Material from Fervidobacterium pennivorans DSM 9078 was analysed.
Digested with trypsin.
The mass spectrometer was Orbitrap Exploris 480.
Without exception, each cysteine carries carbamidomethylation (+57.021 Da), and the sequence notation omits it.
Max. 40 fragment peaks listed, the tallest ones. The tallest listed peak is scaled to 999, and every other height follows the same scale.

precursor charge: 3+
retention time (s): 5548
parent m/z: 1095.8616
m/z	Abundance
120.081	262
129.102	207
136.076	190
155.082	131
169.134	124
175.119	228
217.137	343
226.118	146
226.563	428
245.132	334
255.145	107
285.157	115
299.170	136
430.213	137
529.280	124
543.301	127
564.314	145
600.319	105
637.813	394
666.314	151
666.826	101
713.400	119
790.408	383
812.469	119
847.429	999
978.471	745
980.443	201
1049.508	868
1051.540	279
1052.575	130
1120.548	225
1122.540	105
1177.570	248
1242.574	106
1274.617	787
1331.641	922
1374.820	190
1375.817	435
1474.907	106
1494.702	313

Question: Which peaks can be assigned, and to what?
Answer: [(120.08, "immonium F"), (136.08, "immonium Y"), (155.08, "int GP"), (175.12, "y1"), (217.14, "a2"), (226.12, "int PGA"), (245.13, "b2"), (285.16, "int NAV"), (299.17, "int INA"), (430.21, "int MINA"), (564.31, "y4"), (637.81, "y12++"), (713.40, "b7"), (790.41, "y6"), (812.47, "b8"), (847.43, "y7"), (978.47, "y8"), (1049.51, "y9"), (1120.55, "y10"), (1177.57, "y11"), (1274.62, "y12"), (1331.64, "y13"), (1494.70, "y14")]

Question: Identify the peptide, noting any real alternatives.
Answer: LMINAVAVKDGQMESGFYGPGAAMGPEFLER
Confidence: firm

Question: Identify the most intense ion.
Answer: That peak, m/z 847.429, is y7: the last 7 residues (GPEFLER), charge 1+.

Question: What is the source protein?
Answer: Zn-dependent protease-like protein (Ferpe_1909, H9UEL5), residues 175 to 205.

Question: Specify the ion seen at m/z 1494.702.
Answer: The ion at m/z 1494.702 is y14, corresponding to the last 14 residues (YGPGAAMGPEFLER), charge 1+.